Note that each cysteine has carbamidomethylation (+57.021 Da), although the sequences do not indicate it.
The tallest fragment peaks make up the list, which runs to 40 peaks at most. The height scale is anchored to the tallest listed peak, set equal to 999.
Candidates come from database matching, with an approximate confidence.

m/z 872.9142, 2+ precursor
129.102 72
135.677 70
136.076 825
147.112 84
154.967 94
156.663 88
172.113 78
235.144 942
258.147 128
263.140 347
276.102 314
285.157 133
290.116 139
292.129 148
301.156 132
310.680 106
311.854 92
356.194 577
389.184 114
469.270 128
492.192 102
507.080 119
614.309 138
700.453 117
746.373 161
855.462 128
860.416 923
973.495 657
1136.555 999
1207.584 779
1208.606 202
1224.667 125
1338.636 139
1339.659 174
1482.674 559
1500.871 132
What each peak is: 147.112 y1+ | 746.373 y6+ | 860.416 y7+ | 973.495 y8+ | 1136.555 y9+ | 1207.584 y10+ | 1338.636 y11+ | 1482.674 y13+ | 263.140 b2+ | 129.102 y1-H2O+ | 258.147 y2-H2O+ | 614.309 y5-NH3+ | 389.184 b4-H2O+ | 235.144 a2+ | 276.102 internal-SGM | 356.194 internal-QNI | 136.076 imm Y
ID: VYSGMAYLNDQNIEK [99%]
Modifications: none; Monoisotopic mass: 1743.8138 Da; Precursor error: +0.0 ppm; Explained intensity: 77%; Cleavages seen: 8 of 14; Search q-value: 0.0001; Protein: Thioredoxin domain-containing protein 5 homolog (LOC113496860, A0A7E5VUL8); Species: Trichoplusia ni; Precursor neutral mass: 1743.814 Da

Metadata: Organisms in this study: Spodoptera frugiperda and Trichoplusia ni. Sample conditions: strain: High Five; material: cells; extract: tryptic peptides, high pH reversed-phase prefractionated; method: MaxQuant Andromeda peak list, HCD FTMS. The proteins had been digested by trypsin. Fragment m/z values are singly charged equivalents where a charge could be assigned, and as recorded otherwise.